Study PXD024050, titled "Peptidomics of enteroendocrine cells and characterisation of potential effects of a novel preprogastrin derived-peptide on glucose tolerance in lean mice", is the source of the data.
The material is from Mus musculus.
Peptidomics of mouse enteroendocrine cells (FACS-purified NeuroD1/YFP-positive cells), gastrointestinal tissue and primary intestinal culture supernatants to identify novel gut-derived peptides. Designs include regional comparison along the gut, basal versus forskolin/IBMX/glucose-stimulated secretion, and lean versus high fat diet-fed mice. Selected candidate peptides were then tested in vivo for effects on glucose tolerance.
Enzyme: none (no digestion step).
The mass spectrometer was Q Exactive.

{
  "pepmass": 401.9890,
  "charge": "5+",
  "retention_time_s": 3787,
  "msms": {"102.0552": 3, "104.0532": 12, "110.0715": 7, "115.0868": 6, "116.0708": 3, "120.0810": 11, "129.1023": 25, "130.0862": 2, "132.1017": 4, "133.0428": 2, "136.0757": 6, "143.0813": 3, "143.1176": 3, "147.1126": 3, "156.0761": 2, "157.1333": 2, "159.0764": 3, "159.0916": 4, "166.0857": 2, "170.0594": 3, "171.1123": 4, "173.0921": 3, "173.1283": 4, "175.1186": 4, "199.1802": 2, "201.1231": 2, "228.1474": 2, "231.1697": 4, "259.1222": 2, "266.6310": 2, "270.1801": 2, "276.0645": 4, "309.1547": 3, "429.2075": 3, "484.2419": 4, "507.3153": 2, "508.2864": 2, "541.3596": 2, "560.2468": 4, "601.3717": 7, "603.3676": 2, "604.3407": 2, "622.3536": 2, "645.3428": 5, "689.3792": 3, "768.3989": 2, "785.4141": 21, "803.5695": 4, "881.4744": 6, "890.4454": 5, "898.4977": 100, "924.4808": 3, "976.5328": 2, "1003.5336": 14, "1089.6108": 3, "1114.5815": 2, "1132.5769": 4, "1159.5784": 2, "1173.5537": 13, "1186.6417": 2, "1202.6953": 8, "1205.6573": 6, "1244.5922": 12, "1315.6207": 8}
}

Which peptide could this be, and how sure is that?
DAKNMMAAC[Carbamidomethyl]DPRHGRYL
Match probability: 99%
Other possibilities: none in contention

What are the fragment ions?
- Imm-M, 104.0532
- Imm-H, 110.0715
- int. AA-CO, 115.0868
- y1, 132.1017
- Imm-C(cam), 133.0428
- Imm-Y, 136.0757
- int. AA, 143.0813
- a2, 159.0764
- int. C[Carbamidomethyl]D, 276.0645
- b4, 429.2075
- y4, 508.2864
- b5, 560.2468
- int. PRHGR, 604.3407
- y5, 645.3428
- y7-NH3, 881.4744
- y7, 898.4977
- y9, 1173.5537
- y10, 1244.5922
- y11, 1315.6207